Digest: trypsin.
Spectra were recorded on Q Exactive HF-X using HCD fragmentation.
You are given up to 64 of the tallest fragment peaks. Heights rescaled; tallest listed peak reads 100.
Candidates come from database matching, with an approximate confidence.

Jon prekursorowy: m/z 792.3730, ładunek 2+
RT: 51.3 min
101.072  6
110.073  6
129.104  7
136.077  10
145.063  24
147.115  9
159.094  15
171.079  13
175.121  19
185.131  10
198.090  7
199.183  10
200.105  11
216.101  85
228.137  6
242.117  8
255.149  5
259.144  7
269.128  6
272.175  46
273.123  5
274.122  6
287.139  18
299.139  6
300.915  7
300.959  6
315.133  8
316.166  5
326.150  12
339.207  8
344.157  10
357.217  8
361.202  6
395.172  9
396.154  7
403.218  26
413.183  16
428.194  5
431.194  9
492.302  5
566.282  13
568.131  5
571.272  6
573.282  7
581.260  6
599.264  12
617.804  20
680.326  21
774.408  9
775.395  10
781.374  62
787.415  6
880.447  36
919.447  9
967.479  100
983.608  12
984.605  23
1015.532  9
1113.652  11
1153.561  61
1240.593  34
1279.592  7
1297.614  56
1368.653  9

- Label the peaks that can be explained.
  * 967.479 = y8+
* 216.101 = b3+
* 781.374 = y6+
* 1153.561 = y9+
* 1297.614 = y11+
* 272.175 = y2+
* 880.447 = y7+
* 1240.593 = y10+
* 403.218 = y3+
* 145.063 = b2+
* 680.326 = y5+
* 175.121 = y1+
* 287.139 = b4+
* 413.183 = b6-H2O+
* 159.094 = imm W
* 566.282 = y4+
* 599.264 = b7-H2O+
* 326.150 = b5-H2O+
* 200.105 = internal GAA
* 136.077 = imm Y
* 344.157 = b5+
* 1368.653 = y12+
* 431.194 = b6+
* 198.090 = b3-H2O+
* 259.144 = a4+
* 269.128 = b4-H2O+
* 274.122 = internal SW
* 255.149 = y2-NH3+
* 316.166 = a5+

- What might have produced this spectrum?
  SGAAGSWSVTNYMPR
Confidence: 0.90
Alternatives: none found

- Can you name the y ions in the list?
  y1, y2, y3, y4, y5, y6, y7, y8, y9, y10, y11 and y12.